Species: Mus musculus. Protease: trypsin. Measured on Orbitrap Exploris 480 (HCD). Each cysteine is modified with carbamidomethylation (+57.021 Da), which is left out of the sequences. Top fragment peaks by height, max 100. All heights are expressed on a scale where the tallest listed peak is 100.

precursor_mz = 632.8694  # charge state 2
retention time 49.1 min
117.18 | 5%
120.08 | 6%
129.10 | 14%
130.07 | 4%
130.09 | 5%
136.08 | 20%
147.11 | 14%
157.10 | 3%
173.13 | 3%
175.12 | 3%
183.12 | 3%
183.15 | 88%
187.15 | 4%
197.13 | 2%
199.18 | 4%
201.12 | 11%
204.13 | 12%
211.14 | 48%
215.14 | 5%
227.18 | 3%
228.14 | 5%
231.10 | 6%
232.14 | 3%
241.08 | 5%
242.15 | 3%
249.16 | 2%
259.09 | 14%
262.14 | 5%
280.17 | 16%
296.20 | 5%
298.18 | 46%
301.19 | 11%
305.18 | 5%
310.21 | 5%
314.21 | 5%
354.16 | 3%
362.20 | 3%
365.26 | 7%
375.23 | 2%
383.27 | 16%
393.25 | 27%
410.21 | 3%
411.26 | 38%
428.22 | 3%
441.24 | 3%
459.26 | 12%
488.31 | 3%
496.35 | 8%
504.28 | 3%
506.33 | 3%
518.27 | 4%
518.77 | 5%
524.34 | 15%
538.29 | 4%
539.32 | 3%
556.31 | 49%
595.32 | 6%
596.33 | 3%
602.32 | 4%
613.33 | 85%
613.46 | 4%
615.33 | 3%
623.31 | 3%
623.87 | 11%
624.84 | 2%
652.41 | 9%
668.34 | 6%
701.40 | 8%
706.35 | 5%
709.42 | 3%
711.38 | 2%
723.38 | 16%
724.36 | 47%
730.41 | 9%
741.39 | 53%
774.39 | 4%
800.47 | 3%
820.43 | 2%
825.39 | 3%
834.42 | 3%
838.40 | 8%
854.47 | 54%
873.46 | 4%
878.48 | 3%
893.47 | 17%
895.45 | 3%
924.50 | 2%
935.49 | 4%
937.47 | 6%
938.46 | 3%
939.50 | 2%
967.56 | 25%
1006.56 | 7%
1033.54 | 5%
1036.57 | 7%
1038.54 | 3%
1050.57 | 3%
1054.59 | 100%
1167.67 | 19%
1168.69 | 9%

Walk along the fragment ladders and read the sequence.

Precursor m/z 632.8694, charge 2+, neutral mass 1263.724 Da.

y ions in order from the C-terminus, measured from water plus a proton (19.018):
y1 147.11: +128.09 = K
y2 204.13: +57.02 = G
y3 305.18: +101.05 = T
y4 362.20: +57.02 = G
y5 459.26: +97.06 = P
y6 556.31: +97.05 = P
y7 613.33: +57.02 = G
y8 741.39: +128.06 = Q
y9 854.47: +113.08 = L/I
y10 967.56: +113.09 = L/I
y11 1054.59: +87.03 = S
y12 1167.67: +113.08 = L/I
Gap between the last y ion and the whole peptide (MH+): 97.06 = P

b series, read from the N-terminus, beginning at a proton (1.007):
b2 211.14: +210.13 = a gap, perhaps L/I + P
b3 298.18: +87.04 = S
b4 411.26: +113.08 = L/I
b5 524.34: +113.08 = L/I
b6 652.41: +128.07 = Q
b7 709.42: +57.01 = G

The peptide in the match is PLSLIQGPPGTGK, at 1263.719 Da by calculation. Telling L from I takes more than these masses.

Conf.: high
Explained peaks:
- y(1)-H2O, 129.10
- y(1)-NH3, 130.09
- y(1), 147.11
- LS-CO internal, 173.13
- a(2), 183.15
- LI-CO internal, 199.18
- LS internal, 201.12
- y(2), 204.13
- b(2), 211.14
- LI internal, 227.18
- IQ internal, 242.15
- b(3)-H2O, 280.17
- LSL-H2O internal, 296.20
- b(3), 298.18
- y(3), 305.18
- LSL internal, 314.21
- y(4), 362.20
- a(4), 383.27
- b(4)-H2O, 393.25
- PPGTG internal, 410.21
- b(4), 411.26
- y(5)-H2O, 441.24
- y(5), 459.26
- a(5), 496.35
- b(5)-H2O, 506.33
- b(5), 524.34
- y(6), 556.31
- y(7)-H2O, 595.32
- y(7), 613.33
- precursor-H2O++, 623.87
- b(6), 652.41
- b(7), 709.42
- y(8)-H2O, 723.38
- y(8)-NH3, 724.36
- y(8), 741.39
- y(9), 854.47
- y(10), 967.56
- y(11)-H2O, 1036.57
- y(11), 1054.59
- y(12), 1167.67